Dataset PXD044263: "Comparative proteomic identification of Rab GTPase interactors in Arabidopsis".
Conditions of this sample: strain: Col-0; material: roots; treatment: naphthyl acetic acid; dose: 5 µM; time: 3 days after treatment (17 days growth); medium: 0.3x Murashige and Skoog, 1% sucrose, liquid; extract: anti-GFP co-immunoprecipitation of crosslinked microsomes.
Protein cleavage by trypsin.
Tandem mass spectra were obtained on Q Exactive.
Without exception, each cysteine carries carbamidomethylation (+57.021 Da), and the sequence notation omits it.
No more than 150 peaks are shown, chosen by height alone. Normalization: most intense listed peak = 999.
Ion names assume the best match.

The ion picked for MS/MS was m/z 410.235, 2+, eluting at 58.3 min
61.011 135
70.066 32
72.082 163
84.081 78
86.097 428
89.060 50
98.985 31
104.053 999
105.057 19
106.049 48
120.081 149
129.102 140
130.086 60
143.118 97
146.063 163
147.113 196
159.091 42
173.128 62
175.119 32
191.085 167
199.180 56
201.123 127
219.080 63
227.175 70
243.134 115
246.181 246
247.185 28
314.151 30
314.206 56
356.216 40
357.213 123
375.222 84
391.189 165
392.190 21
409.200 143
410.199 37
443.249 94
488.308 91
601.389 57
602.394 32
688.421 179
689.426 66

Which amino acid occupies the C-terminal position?
K = lysine.

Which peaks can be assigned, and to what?
ion	m/z
Imm-V	72.082
Imm-K-17	84.081
Imm-L/I	86.097
Imm-M	104.053
Imm-M+i	105.057
y1-18	129.102
y1-17	130.086
y1	147.113
internal SL-28	173.128
a2	191.085
internal LI-28	199.180
internal SL	201.123
b2	219.080
internal LI	227.175
internal IE	243.134
y2	246.181
y2+i	247.185
b3-18	314.151
internal SLI	314.206
internal LIE	356.216
y3-18	357.213
y3	375.222
internal SLIE	443.249
y4	488.308
y5	601.389
y5+i	602.394
y6	688.421
y6+i	689.426

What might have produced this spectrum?
MSLIEVK [very high, 99%]